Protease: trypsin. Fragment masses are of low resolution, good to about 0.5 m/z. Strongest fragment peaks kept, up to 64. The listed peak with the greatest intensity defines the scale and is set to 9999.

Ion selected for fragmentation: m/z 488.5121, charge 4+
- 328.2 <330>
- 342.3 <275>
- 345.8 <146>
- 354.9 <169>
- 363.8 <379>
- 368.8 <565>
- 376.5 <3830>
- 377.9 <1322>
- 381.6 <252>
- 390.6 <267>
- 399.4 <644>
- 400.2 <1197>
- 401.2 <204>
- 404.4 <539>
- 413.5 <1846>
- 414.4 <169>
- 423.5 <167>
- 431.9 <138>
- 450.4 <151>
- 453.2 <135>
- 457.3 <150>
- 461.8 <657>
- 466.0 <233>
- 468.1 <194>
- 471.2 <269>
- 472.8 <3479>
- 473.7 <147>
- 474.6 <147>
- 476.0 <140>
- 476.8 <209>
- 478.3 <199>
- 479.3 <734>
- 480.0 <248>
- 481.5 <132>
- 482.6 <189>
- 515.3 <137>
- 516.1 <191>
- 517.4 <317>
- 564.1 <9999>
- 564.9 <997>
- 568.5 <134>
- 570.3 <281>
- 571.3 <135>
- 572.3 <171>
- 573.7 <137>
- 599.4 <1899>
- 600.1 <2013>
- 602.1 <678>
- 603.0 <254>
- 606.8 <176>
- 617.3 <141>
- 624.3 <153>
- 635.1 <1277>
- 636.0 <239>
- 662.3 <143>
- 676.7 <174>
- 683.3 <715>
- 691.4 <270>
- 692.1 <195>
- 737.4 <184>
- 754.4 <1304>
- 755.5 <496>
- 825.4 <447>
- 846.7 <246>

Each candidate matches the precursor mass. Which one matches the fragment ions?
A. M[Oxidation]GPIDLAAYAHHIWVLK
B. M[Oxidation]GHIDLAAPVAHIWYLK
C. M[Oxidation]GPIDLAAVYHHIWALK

Choice B (M[Oxidation]GHIDLAAPVAHIWYLK).

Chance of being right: 0.98
Explained peaks: 564.1 -> y9++, 376.5 -> y9+++, 599.4 -> y10++, 413.5 -> b8++, 377.9 -> b7++, 754.4 -> b7, 635.1 -> y11++, 400.2 -> y10+++, 683.3 -> b6, 461.8 -> b9++, 755.5 -> b7 M+1, 825.4 -> b8, 570.3 -> b5, 691.4 -> y12++, 571.3 -> b5 M+1